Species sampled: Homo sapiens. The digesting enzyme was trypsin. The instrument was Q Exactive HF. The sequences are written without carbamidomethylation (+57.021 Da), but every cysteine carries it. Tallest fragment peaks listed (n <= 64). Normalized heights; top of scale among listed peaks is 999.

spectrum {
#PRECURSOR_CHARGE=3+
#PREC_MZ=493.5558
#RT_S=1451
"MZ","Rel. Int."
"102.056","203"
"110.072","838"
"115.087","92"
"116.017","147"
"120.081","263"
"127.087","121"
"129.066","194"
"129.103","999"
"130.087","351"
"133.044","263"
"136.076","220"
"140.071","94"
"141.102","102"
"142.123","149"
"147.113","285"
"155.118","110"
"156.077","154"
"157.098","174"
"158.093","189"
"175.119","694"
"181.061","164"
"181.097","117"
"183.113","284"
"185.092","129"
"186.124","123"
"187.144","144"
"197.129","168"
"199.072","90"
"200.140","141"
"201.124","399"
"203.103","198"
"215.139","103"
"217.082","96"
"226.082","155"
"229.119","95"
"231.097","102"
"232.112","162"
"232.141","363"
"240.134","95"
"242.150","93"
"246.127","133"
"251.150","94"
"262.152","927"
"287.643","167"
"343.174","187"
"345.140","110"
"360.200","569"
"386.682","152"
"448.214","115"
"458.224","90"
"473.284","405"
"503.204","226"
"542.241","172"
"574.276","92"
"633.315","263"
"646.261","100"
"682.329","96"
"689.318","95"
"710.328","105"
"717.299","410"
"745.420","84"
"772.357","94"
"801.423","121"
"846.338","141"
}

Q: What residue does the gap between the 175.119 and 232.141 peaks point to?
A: Subtraction gives 57.022, which matches the residue mass of glycine (G) (57.021).

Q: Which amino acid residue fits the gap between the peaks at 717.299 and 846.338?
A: Here the gap is 129.039, a match for glutamate (E) with its residue mass of 129.043.

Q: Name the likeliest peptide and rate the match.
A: ACRDVDECLQGR
Chance of being right: 99%

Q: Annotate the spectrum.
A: 102.056: immonium E, 133.044: immonium C(cam), 158.093: y1-NH3, 175.119: y1, 232.141: y2, 343.174: y3-NH3, 360.200: y3, 473.284: y4, 503.204: b4, 633.315: y5, 717.299: b6, 846.338: b7